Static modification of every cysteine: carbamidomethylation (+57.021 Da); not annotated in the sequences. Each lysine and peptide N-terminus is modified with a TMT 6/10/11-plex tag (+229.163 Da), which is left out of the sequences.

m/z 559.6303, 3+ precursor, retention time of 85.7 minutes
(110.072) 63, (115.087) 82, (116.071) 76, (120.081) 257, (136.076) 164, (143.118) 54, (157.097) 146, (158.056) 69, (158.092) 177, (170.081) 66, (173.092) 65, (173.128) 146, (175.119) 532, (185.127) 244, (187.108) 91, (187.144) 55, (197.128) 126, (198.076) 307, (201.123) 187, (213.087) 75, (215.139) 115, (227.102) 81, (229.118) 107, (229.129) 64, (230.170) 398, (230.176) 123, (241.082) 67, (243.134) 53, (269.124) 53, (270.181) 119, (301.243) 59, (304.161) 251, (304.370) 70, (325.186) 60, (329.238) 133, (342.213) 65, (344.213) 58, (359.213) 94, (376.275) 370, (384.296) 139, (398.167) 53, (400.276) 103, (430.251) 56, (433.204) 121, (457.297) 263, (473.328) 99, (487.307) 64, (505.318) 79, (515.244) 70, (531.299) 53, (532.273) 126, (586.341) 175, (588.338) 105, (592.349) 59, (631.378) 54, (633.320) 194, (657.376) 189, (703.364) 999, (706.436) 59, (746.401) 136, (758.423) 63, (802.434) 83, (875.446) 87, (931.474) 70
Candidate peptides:
#1 VAGMDVELTVEER (confidence 0.99)
Modifications: only the fixed ones
Elemental formula: C68[13C]4H122N17[15N]O25S
Precursor mass error: +2.2 ppm
Intensity explained: 44%
Bonds covered: 12 of 12
Taxon: Homo sapiens
Neutral mass: 1675.869 Da
Stretches of unproven order: none
Peak assignments: 158.092 -> y_1-NH3; 175.119 -> y_1; 230.170 -> whole tag; 301.243 -> a_1; 304.161 -> y_2; 329.238 -> b_1; 400.276 -> b_2; 433.204 -> y_3; 457.297 -> b_3; 515.244 -> y_4-NH3; 532.273 -> y_4; 588.338 -> b_4; 633.320 -> y_5; 703.364 -> b_5; 746.401 -> y_6; 802.434 -> b_6; 875.446 -> y_7; 931.474 -> b_7

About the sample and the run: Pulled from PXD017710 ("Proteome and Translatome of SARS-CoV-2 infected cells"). Source species: Homo sapiens. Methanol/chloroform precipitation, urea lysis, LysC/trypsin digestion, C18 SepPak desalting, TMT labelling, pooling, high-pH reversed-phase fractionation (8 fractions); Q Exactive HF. Conditions of this sample: run type: fraction series; material: cells; fraction: 1. Enzyme used for proteolysis: trypsin. Mass spectrometer: Q Exactive HF. Fragmentation method: HCD.